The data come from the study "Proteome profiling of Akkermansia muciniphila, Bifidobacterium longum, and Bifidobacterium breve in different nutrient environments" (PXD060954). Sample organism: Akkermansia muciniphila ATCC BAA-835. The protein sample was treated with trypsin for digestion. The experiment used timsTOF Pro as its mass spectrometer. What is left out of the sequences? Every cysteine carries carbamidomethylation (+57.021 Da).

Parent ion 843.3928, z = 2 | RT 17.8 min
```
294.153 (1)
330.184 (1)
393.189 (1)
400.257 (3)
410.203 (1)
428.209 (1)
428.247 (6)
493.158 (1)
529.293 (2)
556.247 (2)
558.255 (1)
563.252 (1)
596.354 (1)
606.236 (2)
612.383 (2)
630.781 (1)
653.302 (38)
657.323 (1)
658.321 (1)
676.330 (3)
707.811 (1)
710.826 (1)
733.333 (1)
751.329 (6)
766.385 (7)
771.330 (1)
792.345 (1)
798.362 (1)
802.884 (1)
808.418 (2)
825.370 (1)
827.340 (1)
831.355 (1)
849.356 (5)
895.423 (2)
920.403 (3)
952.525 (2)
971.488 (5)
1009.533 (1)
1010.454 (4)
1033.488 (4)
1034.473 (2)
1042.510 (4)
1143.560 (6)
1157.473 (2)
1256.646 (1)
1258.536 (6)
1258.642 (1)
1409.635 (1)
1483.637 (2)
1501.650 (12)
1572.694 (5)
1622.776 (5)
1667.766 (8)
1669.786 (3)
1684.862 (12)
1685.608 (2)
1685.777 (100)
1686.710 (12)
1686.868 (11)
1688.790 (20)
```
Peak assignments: 393.19 -> y2 | 400.26 -> a5 | 428.25 -> b5 | 493.16 -> int. TM(+15.99)DE | 529.29 -> b6 | 556.25 -> y3 | 653.30 -> y4 | 658.32 -> b7-H2O | 676.33 -> b7 | 707.81 -> y11 2+ | 751.33 -> y12 2+ | 766.39 -> y5 | 895.42 -> y6 | 920.40 -> b9 | 1010.45 -> y7 | 1033.49 -> b10 | 1157.47 -> y8 | 1258.54 -> y9 | 1483.64 -> y12-H2O | 1501.65 -> y12 | 1572.69 -> y13 | 1685.78 -> parent
First choice: LASGVTM(+15.99)DELPYW(+31.99)R 85%
Modifications: oxidation on M7 and dioxidation on W13 | Monoisotopic mass: 1684.7767 Da | Precursor mass error: -3.3 ppm | Explained intensity: 62% | Backbone bonds with an ion: 11 of 13 | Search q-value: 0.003 | Protein match: Carbamoyl phosphate synthase large chain (carB, B2UPH5) | Protein positions: 325-338